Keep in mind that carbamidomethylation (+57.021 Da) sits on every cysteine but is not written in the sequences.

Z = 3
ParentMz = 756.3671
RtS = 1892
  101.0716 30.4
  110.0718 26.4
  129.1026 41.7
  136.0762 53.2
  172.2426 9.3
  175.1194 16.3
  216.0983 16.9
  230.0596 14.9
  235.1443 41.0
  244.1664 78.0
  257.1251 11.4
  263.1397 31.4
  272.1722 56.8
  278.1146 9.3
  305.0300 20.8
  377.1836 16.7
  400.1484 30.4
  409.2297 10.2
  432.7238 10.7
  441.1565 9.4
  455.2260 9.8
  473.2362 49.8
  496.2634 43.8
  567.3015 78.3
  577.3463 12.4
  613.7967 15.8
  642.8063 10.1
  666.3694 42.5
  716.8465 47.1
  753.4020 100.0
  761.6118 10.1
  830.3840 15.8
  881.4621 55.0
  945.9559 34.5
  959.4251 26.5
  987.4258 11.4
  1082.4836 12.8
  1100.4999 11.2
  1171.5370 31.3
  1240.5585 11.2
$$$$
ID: VYNPSHSDSLASQQSVASHPR (near certain, 99%)
Elemental formula: C95H147N31O34 | Monoisotopic mass: 2266.0727 Da | Explained intensity: 68% | Backbone bonds with an ion: 13 of 20 | Protein match: Protein transport protein Sec16A (SEC16A, O15027) | Protein positions: 1008-1028 | Residues the ladder does not order: V1-Y2, P4-S9, S12-Q13
Fragment assignments:
  101.0716 Q immonium
  110.0718 H immonium
  136.0762 Y immonium
  175.1194 y1
  216.0983 int(SQ)
  235.1443 a2
  257.1251 int(QQ)
  263.1397 b2
  272.1722 y2
  278.1146 int(YN)
  377.1836 b3
  409.2297 y3
  432.7238 y8-NH3(2+)
  496.2634 y4
  567.3015 y5
  666.3694 y6
  753.4020 y7
  881.4621 y8
  945.9559 y18(2+)
  959.4251 a9
  987.4258 b9
  1082.4836 b10-H2O
  1100.4999 b10
  1171.5370 b11
  1240.5585 b12-H2O

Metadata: The sample originates from Homo sapiens. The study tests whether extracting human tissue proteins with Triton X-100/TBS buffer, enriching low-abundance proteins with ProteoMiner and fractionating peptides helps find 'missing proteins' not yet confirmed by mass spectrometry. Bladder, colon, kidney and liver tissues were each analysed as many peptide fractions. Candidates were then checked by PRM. The technique used to fragment the peptides was HCD.